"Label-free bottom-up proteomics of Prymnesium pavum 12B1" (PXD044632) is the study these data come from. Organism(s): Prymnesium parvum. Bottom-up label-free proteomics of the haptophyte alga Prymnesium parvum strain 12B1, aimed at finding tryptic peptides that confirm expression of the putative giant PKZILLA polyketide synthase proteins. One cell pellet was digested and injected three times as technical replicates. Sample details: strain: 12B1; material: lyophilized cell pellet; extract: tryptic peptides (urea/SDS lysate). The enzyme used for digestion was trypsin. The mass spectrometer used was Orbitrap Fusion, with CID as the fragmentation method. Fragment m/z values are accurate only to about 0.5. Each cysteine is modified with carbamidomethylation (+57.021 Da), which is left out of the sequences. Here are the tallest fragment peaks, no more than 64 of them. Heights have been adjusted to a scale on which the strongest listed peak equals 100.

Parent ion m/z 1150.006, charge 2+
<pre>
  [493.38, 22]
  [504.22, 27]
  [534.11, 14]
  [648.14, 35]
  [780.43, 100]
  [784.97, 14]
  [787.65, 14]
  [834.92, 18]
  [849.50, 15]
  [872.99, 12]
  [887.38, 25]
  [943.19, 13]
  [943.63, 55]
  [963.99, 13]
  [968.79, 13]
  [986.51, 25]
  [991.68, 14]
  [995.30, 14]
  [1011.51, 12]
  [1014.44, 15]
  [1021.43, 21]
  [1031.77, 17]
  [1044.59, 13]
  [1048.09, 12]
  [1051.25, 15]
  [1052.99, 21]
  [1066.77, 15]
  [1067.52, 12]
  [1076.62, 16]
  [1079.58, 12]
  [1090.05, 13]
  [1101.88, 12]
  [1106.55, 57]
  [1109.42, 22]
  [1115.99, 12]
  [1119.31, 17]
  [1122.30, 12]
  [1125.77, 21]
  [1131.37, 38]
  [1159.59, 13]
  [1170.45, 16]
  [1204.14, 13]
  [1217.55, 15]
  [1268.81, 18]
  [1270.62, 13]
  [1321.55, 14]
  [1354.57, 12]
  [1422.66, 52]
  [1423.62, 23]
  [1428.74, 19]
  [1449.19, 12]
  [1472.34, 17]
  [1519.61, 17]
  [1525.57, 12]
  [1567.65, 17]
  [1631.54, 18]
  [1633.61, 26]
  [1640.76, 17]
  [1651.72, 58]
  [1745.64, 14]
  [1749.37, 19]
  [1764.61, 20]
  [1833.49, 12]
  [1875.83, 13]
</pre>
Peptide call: NEYQLNDSTQYYFEDITR (prob. 0.90)
Modifications: none; Share of listed intensity explained: 35%; Bond coverage: 6 of 17; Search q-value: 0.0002; Organism: Prymnesium parvum
Peaks accounted for:
<pre>
  [493.38, 22] = ?
  [504.22, 27] = y4
  [534.11, 14] = ?
  [648.14, 35] = b5
  [780.43, 100] = y6
  [784.97, 14] = ?
  [787.65, 14] = ?
  [834.92, 18] = ?
  [849.50, 15] = ?
  [872.99, 12] = ?
  [887.38, 25] = ?
  [943.19, 13] = ?
  [943.63, 55] = y7
  [963.99, 13] = ?
  [968.79, 13] = ?
  [986.51, 25] = ?
  [991.68, 14] = ?
  [995.30, 14] = ?
  [1011.51, 12] = ?
  [1014.44, 15] = ?
  [1021.43, 21] = ?
  [1031.77, 17] = ?
  [1044.59, 13] = ?
  [1048.09, 12] = ?
  [1051.25, 15] = ?
  [1052.99, 21] = ?
  [1066.77, 15] = ?
  [1067.52, 12] = ?
  [1076.62, 16] = ?
  [1079.58, 12] = ?
  [1090.05, 13] = ?
  [1101.88, 12] = ?
  [1106.55, 57] = y8
  [1109.42, 22] = ?
  [1115.99, 12] = ?
  [1119.31, 17] = ?
  [1122.30, 12] = ?
  [1125.77, 21] = ?
  [1131.37, 38] = ?
  [1159.59, 13] = ?
  [1170.45, 16] = ?
  [1204.14, 13] = ?
  [1217.55, 15] = y9-NH3
  [1268.81, 18] = ?
  [1270.62, 13] = ?
  [1321.55, 14] = ?
  [1354.57, 12] = ?
  [1422.66, 52] = y11
  [1423.62, 23] = y11 iso1
  [1428.74, 19] = ?
  [1449.19, 12] = ?
  [1472.34, 17] = ?
  [1519.61, 17] = b12
  [1525.57, 12] = ?
  [1567.65, 17] = ?
  [1631.54, 18] = ?
  [1633.61, 26] = ?
  [1640.76, 17] = ?
  [1651.72, 58] = y13
  [1745.64, 14] = ?
  [1749.37, 19] = ?
  [1764.61, 20] = ?
  [1833.49, 12] = ?
  [1875.83, 13] = y15-NH3
</pre>